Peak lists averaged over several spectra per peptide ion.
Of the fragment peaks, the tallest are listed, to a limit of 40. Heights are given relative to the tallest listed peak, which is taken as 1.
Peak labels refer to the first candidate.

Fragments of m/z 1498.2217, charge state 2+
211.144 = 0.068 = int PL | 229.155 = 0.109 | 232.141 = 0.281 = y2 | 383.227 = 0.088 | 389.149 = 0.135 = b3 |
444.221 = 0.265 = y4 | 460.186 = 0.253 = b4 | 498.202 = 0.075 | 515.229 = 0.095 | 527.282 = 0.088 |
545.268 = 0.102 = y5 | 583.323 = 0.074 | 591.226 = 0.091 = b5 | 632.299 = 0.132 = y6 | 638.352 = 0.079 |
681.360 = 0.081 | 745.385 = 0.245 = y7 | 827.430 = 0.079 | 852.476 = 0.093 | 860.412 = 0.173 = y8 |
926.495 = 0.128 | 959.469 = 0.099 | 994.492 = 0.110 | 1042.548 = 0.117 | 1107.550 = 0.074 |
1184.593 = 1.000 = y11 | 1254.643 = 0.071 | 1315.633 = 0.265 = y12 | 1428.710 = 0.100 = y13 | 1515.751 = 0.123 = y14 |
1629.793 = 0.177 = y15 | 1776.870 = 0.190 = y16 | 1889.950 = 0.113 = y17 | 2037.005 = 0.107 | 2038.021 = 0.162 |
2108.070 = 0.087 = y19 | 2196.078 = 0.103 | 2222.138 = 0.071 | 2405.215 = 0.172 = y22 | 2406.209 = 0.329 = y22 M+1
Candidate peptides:
  MEQAMPLSAFLFNSLMPQVDLSTPDGR [99%]
Matched intensity: 69%
From protein: DNA primase (dnaG, P0ABS5)
Residues whose order the peaks leave open: M1-Q3, P6-S8, A9-F10, P17-V19, P24-D25, G26-R27

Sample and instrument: Sample organism: Escherichia coli. The experiment used HCD for fragmentation.